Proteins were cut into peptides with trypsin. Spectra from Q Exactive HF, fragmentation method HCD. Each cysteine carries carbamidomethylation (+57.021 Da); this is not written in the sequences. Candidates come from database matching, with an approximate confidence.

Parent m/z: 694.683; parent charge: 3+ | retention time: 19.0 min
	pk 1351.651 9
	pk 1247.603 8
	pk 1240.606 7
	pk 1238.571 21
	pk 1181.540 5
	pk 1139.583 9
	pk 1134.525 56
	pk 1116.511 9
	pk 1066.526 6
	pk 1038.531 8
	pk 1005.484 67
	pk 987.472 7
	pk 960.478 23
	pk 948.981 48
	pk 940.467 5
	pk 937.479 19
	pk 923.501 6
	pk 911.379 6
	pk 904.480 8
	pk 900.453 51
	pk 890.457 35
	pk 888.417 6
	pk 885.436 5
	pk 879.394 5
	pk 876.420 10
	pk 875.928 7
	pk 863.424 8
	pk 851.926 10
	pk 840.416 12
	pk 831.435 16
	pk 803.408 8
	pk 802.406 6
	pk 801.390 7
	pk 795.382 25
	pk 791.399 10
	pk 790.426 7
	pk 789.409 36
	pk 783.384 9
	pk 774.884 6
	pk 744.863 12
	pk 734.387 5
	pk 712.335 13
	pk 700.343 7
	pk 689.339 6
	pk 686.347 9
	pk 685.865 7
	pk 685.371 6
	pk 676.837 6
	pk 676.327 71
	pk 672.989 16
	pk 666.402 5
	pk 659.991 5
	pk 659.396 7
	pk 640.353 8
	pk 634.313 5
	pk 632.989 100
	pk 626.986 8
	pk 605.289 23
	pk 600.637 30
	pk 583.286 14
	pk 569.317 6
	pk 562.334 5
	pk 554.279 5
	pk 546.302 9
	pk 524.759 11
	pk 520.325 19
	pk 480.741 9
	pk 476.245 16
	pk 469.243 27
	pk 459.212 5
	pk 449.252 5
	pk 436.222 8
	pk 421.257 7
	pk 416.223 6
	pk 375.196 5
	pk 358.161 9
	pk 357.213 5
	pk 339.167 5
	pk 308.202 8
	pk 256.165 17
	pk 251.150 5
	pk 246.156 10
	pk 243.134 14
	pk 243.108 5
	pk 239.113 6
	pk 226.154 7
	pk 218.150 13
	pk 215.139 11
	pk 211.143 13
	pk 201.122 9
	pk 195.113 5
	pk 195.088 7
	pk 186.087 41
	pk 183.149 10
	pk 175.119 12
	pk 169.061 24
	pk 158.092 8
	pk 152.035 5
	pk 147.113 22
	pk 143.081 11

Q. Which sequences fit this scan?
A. ANPPITHLGDEPKEFSMAK [very strong]

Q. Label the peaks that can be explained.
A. 147.113 y1 | 158.092 a2 | 169.061 b2-NH3 | 186.087 b2 | 201.122 y2-NH3 | 218.150 y2 | 436.222 y4 | 449.252 int(PITH) | 469.243 y8 2+ | 476.245 b5-NH3 | 524.759 y9-H2O 2+ | 546.302 int(PPITH) | 562.334 int(PITHL) | 583.286 y5 | 600.637 y16 3+ | 632.989 y17 3+ | 676.327 y12 2+ | 685.865 b13 2+ | 712.335 y6 | 744.863 y13 2+ | 795.382 y14 2+ | 840.416 y7 | 851.926 y15 2+ | 900.453 y16 2+ | 937.479 y8 | 940.467 y17-NH3 2+ | 948.981 y17 2+ | 1066.526 y9 | 1181.540 y10 | 1238.571 y11 | 1351.651 y12